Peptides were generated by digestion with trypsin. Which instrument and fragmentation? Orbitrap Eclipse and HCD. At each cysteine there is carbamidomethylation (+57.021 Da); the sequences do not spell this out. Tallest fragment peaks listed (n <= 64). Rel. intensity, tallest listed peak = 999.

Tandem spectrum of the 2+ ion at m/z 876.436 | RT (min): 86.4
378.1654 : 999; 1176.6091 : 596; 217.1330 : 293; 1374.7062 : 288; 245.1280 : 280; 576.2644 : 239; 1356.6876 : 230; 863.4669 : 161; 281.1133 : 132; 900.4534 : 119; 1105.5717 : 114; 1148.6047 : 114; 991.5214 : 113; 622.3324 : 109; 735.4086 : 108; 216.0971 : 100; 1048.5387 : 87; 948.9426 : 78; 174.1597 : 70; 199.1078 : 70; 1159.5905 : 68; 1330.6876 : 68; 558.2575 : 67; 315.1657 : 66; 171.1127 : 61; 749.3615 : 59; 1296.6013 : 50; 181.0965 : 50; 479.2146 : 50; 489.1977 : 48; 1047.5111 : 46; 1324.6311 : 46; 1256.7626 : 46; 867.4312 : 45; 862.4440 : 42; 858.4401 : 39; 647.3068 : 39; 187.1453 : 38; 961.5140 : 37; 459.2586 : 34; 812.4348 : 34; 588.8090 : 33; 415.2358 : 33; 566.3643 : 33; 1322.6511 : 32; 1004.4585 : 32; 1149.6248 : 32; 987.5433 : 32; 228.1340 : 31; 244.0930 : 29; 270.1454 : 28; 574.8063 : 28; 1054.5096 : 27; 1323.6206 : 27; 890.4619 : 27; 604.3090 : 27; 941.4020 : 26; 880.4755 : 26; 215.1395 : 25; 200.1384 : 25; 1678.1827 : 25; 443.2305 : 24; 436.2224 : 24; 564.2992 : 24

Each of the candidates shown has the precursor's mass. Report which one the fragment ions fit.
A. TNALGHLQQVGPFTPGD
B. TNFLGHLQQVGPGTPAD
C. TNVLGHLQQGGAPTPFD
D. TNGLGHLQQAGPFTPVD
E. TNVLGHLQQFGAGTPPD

Pick C, TNVLGHLQQGGAPTPFD. Matched b and y ions stand at 1 for A, 1 for B, 17 for C, 2 for D and 7 for E.

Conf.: very strong
Annotated peaks:
- int LG, 171.1127
- int PT-H2O, 181.0965
- int PT, 199.1078
- b2, 216.0971
- int PF-CO, 217.1330
- int PF, 245.1280
- int APT, 270.1454
- y2, 281.1133
- b3, 315.1657
- y3, 378.1654
- int PTPF, 443.2305
- y4, 479.2146
- y5-H2O, 558.2575
- y5, 576.2644
- b12^2+, 588.8090
- b6-H2O, 604.3090
- b6, 622.3324
- y6, 647.3068
- b7, 735.4086
- b8, 863.4669
- precursor-H2O^2+, 867.4312
- b9, 991.5214
- b10, 1048.5387
- b11, 1105.5717
- b12-NH3, 1159.5905
- b12, 1176.6091
- y13, 1324.6311
- b14-H2O, 1356.6876
- b14, 1374.7062